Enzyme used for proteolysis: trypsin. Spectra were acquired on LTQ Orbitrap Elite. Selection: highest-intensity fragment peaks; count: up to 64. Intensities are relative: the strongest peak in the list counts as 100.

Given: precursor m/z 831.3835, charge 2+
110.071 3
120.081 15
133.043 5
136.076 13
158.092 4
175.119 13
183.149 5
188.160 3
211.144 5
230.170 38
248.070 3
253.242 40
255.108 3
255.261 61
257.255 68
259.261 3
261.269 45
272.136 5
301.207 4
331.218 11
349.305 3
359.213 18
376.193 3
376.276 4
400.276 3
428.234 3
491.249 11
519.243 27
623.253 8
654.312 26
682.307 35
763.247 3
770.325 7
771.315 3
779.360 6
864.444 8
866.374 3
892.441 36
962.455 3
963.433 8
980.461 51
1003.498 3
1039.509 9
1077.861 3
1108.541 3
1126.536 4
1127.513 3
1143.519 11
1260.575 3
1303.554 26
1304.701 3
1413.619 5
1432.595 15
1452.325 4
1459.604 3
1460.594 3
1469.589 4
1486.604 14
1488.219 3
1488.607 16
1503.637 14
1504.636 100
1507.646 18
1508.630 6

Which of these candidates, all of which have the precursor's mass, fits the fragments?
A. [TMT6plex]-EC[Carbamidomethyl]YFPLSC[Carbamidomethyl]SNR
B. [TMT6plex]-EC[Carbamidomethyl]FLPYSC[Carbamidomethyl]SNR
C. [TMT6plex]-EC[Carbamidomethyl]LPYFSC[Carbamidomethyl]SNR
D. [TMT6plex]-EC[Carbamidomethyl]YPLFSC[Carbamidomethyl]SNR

D, peptide [TMT6plex]-EC[Carbamidomethyl]YPLFSC[Carbamidomethyl]SNR. b and y ions matched in the spectrum: 11 for A, 9 for B, 11 for C and 14 for D.

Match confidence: 0.99
Interpreted peaks:
ion	m/z
imm F	120.081
imm C(cam)	133.043
imm Y	136.076
y1-NH3	158.092
y1	175.119
tag ion	230.170
y2-NH3	272.136
a1	331.218
b1	359.213
y3	376.193
a2	491.249
b2	519.243
y5	623.253
a3	654.312
b3	682.307
y6	770.325
b4	779.360
a5	864.444
y7-NH3	866.374
b5	892.441
y8-H2O	962.455
y8-NH3	963.433
y8	980.461
b6	1039.509
b7-H2O	1108.541
b7	1126.536
y9	1143.519
y10	1303.554